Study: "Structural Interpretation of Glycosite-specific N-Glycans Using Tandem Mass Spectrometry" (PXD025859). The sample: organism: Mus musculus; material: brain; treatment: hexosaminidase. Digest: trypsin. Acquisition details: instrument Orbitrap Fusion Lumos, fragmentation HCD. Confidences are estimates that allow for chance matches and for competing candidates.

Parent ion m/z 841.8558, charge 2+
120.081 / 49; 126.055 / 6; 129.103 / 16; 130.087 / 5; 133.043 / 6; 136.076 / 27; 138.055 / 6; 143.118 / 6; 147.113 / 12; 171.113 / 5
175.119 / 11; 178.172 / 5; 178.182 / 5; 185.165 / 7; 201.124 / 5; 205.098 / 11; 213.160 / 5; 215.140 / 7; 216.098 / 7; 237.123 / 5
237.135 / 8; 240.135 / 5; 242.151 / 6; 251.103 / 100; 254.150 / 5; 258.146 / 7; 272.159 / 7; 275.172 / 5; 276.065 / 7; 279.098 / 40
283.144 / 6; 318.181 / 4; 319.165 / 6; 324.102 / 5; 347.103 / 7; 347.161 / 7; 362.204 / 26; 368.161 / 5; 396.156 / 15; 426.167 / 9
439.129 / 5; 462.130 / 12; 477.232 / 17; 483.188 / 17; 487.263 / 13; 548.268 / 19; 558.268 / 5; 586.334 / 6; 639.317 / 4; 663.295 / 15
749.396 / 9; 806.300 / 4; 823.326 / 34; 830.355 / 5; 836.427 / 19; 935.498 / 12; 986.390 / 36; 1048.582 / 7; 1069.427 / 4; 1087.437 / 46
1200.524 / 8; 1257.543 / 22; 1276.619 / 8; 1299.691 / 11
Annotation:
y(1) +K	147.113
y(2) +Q	275.172
y(3) +S	362.204
y(4) +D	477.232
y(5) +A	548.268
y(6) +D	663.295
y(7) +C[+57.0215]	823.326
y(8) +Y	986.390
y(9) +T	1087.437
y(10) +L	1200.524
y(11) +G	1257.543
b(2) +DY	279.098
b(3) +F	426.167
b(4) +G	483.188
y(1)-18	129.103
y(1)-17	130.087
y(2)-17	258.146
y(7)-17	806.300
y(9)-18	1069.427
a(2)	251.103
int GL-28	143.118
int GL	171.113
int FG	205.098
int LT	215.140
int SQ	216.098
int GLT-18	254.150
int GLT	272.159
int C[+57.0215]D	276.065
int FGL	318.181
int YC[+57.0215]	324.102
int C[+57.0215]DA	347.103
int YFG	368.161
int YC[+57.0215]D	439.129
int C[+57.0215]DAD	462.130
imm(F)	120.081
imm(C(cam))	133.043
imm(Y)	136.076
Peptide: DYFGLTYC[+57.0215]DADSQK (prob. 0.99)
Modified residues: carbamidomethylation on C8
Calculated mass: 1681.6930 Da
Explained intensity: 75%
Cleavages seen: 12 of 13
Source protein: Erythrocyte membrane protein band 4.1 like 1 (Epb41l1, E9PV14)
Stretches of unproven order: D1-Y2